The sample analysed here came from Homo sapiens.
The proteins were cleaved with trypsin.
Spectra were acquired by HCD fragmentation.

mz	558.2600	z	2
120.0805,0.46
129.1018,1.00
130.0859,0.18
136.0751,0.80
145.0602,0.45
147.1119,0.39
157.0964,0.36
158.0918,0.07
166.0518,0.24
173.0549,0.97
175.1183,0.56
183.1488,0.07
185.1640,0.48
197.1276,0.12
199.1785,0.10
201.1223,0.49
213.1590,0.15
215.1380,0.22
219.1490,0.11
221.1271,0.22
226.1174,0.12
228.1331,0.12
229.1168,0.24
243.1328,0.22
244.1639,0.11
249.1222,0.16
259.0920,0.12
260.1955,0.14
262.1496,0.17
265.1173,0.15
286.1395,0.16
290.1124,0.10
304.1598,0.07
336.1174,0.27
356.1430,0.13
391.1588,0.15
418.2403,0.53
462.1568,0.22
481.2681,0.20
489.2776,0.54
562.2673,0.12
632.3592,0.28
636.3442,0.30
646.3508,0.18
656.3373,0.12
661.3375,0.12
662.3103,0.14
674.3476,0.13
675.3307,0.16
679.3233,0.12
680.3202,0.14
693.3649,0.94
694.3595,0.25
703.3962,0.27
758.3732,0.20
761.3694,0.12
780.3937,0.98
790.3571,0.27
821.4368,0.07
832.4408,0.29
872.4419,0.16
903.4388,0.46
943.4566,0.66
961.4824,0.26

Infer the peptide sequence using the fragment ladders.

Precursor m/z 558.2600, charge 2+, neutral mass 1114.505 Da.

The y series is read from the C-terminus and starts from water plus a proton (19.018):
y1 175.1183: +156.1005 = R
y2 262.1496: +87.0313 = S
y ion 418.2403: +156.0907 = a gap, perhaps R, or G + V
y ion 489.2776: +71.0373 = A
y ion 636.3442: +147.0666 = F
y ion 693.3649: +57.0207 = G
y ion 780.3937: +87.0288 = S
y ion 943.4566: +163.0629 = Y
Remainder from the last y ion to MH+: 172.06 = a gap, perhaps D + G

b series, N-terminal residue first, counted from a proton (1.007):
b ion 173.0549: +172.0476 = a gap, perhaps D + G
b ion 336.1174: +163.0625 = Y

Partial sequence: <gap 172.0476>YSGFA<gap 156.0907>SR.

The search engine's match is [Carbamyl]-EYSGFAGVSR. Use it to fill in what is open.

The gap of 172.0476 is [Carbamyl]-E, calculated 172.048.
The gap of 156.0907 is GV, calculated 156.090.
Whole peptide: calculated 1114.504 Da, measured 1114.505.

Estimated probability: 0.90
Ion assignments:
ion	m/z
imm. F	120.0805
internal-GV-28	129.1018
imm. Y	136.0751
a1	145.0602
internal-GV	157.0964
y1-17	158.0918
b1	173.0549
y1	175.1183
internal-AGV	228.1331
y2	262.1496
b2	336.1174
y4	418.2403
b4-18	462.1568
y5	489.2776
y6	636.3442
y7	693.3649
y8	780.3937
y9	943.4566